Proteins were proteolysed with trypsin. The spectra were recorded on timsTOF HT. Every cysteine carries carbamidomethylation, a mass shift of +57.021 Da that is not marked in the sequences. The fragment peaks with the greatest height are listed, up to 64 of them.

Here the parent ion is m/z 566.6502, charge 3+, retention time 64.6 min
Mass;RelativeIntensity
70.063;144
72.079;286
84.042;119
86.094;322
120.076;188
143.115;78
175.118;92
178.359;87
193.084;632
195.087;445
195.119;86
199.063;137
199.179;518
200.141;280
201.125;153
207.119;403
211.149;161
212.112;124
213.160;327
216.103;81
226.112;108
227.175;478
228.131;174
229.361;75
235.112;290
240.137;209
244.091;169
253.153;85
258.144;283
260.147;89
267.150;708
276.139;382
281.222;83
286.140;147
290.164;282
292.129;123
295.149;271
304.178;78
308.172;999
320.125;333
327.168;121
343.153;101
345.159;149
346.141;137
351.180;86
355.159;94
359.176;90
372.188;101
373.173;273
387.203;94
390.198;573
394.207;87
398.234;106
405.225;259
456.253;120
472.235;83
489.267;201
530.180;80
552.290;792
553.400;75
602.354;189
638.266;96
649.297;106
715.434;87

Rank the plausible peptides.
HGLPFFGQVLLVNEK
How sure: near certain

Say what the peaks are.
70.06: immonium P
72.08: immonium V
86.09: immonium L/I
195.09: b2
258.14: y2-H2O
290.16: b3-H2O
308.17: b3
372.19: y3-H2O
373.17: y3-NH3
390.20: y3
405.23: b4
472.24: y4-NH3
489.27: y4
552.29: b5
602.35: y5
715.43: y6

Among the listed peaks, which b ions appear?
b2, b3, b4 and b5.

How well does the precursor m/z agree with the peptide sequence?
Error in ppm: -0.8 (calculated m/z 566.6506).